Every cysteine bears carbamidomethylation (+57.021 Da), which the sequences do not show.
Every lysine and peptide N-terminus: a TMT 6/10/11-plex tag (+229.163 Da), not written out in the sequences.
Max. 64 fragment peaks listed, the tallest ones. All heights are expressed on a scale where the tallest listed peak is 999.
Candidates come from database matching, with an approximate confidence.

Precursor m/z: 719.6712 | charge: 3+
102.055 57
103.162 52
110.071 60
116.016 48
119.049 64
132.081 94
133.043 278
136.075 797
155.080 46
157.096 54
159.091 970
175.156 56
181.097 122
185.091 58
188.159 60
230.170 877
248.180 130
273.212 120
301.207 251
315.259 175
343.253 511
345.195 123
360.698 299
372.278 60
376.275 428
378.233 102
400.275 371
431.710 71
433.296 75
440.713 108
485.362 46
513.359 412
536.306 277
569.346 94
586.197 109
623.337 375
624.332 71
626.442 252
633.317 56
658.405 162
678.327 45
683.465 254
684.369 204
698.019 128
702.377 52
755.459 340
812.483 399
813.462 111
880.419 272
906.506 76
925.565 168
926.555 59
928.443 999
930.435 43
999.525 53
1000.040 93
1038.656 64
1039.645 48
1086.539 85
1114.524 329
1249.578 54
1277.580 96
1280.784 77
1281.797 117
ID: IPEDEDWYCPSCK (99%)
Modifications: only the fixed ones; Chemical formula: C89[13C]8H143N19[15N]2O30S2; Calculated monoisotopic mass: 2155.9960 Da; Bond coverage: 10 of 12; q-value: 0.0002; Taxon: Gallus gallus; Observed mass: 2155.992 Da; Order not shown by the fragments: P2-E3, E5-D6
Fragment ions: 928.443 (b(6)), 159.091 (immonium W), 230.170 (whole tag), 136.075 (immonium Y), 343.253 (b(1)), 376.275 (y(1)), 623.337 (y(3)), 1114.524 (b(7)), 360.698 (y(4)(2+)), 133.043 (immonium C(cam)), 536.306 (y(2)), 880.419 (y(5)), 684.369 (b(4)), 315.259 (a(1)), 586.197 (int(PEDED)), 440.713 (y(5)(2+)), 1277.580 (b(8)), 569.346 (b(3)), 431.710 (y(5)-18(2+)), 185.091 (int(PS)), 102.055 (immonium E), 157.096 (int(PS-28)), 702.377 (y(4)-18)

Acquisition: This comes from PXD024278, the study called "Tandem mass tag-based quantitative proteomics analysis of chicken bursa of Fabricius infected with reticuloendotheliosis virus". The sample was obtained from Gallus gallus. The protein sample was treated with trypsin for digestion. The measurements used Q Exactive Plus as the mass spectrometer and HCD for fragmentation.